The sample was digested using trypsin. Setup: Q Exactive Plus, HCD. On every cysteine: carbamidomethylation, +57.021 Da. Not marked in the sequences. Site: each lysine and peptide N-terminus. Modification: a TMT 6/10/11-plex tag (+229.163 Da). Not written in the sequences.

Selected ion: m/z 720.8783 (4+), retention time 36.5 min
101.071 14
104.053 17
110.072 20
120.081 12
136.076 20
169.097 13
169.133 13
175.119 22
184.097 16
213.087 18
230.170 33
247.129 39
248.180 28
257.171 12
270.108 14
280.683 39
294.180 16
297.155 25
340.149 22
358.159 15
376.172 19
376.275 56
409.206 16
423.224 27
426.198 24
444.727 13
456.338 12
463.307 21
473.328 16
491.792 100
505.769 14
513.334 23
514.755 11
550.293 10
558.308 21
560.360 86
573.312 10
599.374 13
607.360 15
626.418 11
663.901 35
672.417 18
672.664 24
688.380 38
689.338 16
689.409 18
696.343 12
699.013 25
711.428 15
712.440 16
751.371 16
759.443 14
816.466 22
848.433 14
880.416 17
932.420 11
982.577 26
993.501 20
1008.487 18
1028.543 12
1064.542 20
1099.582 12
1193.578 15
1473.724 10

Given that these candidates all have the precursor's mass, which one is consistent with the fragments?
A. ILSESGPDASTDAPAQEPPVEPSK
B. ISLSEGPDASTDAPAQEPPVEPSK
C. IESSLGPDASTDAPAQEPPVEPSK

Option A: ILSESGPDASTDAPAQEPPVEPSK. Tally of matched b and y ions: 14 for A, 12 for B and 12 for C.

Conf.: confident
Annotation:
101.071: imm. Q
230.170: intact tag
270.108: int(GPD)
280.683: y3^2
294.180: int(PPV)
297.155: int(PAQ)
376.275: y1
423.224: int(EPPV)
426.198: int(PAQE)
456.338: b2
463.307: y2
491.792: y7^2
560.360: y3
672.417: b4
689.409: y4
759.443: b5
816.466: b6
982.577: y7
1028.543: b8
1099.582: b9
1473.724: b13